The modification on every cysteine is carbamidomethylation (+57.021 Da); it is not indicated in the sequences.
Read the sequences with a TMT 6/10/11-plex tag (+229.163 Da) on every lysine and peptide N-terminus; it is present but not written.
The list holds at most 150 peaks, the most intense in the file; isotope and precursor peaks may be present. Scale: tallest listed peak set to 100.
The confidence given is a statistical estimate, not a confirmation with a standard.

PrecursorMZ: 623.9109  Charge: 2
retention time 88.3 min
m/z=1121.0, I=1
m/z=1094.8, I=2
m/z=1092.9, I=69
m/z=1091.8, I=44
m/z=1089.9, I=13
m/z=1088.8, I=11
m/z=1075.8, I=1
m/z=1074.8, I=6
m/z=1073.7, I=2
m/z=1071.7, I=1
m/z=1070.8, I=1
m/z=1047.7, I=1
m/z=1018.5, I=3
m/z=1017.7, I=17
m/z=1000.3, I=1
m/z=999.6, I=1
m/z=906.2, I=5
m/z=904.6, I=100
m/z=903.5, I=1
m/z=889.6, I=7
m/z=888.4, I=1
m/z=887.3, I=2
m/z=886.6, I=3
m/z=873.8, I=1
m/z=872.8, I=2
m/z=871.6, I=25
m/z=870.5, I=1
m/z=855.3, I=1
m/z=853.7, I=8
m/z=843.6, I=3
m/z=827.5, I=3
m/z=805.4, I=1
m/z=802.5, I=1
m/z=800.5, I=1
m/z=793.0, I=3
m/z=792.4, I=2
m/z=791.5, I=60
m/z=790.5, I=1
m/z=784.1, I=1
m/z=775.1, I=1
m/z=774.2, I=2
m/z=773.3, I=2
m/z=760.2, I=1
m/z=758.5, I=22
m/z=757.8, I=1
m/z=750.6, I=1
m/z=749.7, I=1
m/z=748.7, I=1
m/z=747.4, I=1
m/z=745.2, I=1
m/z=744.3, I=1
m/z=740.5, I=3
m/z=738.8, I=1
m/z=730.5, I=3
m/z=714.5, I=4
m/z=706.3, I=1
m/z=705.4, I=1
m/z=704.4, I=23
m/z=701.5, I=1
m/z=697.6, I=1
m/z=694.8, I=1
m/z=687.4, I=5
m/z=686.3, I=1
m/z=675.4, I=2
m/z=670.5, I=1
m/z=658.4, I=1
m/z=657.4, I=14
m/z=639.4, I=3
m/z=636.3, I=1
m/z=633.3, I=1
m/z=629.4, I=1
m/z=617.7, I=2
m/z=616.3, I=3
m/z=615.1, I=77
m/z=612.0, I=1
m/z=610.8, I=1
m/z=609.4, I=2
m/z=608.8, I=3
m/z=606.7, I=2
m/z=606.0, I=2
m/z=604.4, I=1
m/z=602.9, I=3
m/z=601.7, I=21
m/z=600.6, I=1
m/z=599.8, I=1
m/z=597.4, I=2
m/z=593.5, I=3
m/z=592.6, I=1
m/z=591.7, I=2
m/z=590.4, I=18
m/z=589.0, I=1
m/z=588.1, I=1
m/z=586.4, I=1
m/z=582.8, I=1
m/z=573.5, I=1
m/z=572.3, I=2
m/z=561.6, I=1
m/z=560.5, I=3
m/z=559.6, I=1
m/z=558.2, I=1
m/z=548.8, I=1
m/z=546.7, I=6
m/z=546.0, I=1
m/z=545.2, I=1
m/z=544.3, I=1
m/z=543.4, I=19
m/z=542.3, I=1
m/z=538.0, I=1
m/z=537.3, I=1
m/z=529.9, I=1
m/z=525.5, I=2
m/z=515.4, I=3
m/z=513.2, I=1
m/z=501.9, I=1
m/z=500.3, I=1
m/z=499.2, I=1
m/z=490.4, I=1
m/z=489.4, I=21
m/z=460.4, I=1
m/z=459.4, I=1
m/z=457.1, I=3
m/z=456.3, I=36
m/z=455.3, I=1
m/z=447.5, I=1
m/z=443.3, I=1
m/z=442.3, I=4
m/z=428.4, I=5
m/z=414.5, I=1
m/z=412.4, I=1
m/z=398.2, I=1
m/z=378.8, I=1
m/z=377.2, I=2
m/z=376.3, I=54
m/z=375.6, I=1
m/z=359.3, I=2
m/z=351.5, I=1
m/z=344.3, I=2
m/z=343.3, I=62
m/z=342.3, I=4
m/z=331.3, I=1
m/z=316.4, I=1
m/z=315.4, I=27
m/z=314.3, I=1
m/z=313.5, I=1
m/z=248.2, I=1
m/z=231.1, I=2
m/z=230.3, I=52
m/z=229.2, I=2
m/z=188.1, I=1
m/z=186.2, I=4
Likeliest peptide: ILSNTIK
Certainty: 0.99
Modified residues: only the fixed ones
Molecular formula: C51[13C]8H105N11[15N]2O15
Monoisotopic mass: 1245.8062 Da
Source protein: Ribosome biogenesis protein NSA2 (PAPYR_5619, A0ABQ8UME6)
Protein positions: 1776-1782
Taxon: Paratrimastix pyriformis
Precursor neutral mass: 1245.807 Da
Labelled peaks: y1 at 376.3, y2 at 489.4, y3 at 590.4, y4 at 704.4, y5 at 791.5, y6 at 904.6, b1 at 343.3, b2 at 456.3, b3 at 543.4, b4 at 657.4, b5 at 758.5, b6 at 871.6, y4-NH3 at 687.4, y6-H2O at 886.6, b4-H2O at 639.4, b5-H2O at 740.5, a1 at 315.4, a2 at 428.4, a3 at 515.4, a5 at 730.5, a6 at 843.6, precursor-H2O²⁺ at 615.1, y1 M+1 at 377.2, y2 M+1 at 490.4, b3 M+1 at 544.3, b4 M+1 at 658.4, y4 M+1 at 705.4, y5 M+1 at 792.4

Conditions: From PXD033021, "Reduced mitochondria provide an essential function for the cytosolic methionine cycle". Biological source: Paratrimastix pyriformis. The sample: material: cells; tmt channels: differential centrifugation subcellular fractions (LOPIT). Protease for the digest: trypsin. Instrument: Orbitrap Fusion (fragmentation by CID). Fragment masses are of low resolution, good to about 0.5 m/z.